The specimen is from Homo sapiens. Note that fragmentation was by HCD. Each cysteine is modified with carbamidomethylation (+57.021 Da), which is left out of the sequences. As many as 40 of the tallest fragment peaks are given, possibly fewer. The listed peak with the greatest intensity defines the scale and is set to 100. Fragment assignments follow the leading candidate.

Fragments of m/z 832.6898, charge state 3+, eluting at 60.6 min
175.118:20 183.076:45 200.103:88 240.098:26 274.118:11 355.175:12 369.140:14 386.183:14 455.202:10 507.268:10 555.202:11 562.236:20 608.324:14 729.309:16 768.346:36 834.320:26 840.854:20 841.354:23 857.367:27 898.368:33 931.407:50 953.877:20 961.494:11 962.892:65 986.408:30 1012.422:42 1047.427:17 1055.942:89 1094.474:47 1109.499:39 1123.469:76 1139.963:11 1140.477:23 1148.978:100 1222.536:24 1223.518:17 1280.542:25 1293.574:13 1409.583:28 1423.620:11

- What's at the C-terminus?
  Residue: arginine (R).

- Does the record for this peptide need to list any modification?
  Modifications to report: none.

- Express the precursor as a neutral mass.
  By the relation M = (m/z − 1.00728) × 3, M is 2495.048 Da.

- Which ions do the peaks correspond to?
  1148.978 [y18^2+] | 1055.942 [y17^2+] | 200.103 [b2] | 1123.469 [y8] | 962.892 [y15^2+] | 183.076 [b2-NH3] | 1012.422 [y16^2+] | 898.368 [y14^2+] | 986.408 [y7] | 857.367 [y6] | 1222.536 [y9] | 841.354 [y13^2+ isotope] | 953.877 [y15-H2O^2+] | 562.236 [y8^2+] | 840.854 [y13^2+] | 175.118 [y1] | 1047.427 [y17-NH3^2+] | 729.309 [y5] | 386.183 [b3] | 1293.574 [y10] | 274.118 [internal-WS] | 1139.963 [y18-H2O^2+] | 455.202 [b4-H2O]

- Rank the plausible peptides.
  AQWSVEDEEEAVHEQCQHER, probability 99%

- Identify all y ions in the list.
  y1, y5, y6, y7, y8, y9, y10, y13, y14, y15, y16, y17 and y18.

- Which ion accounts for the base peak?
  m/z: 1148.978 | Ion: y18^2+ | Description: the last 18 residues (WSVEDEEEAVHEQCQHER), charge 2+

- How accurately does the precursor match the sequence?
  Theoretical m/z 832.6875; mass error +2.7 ppm.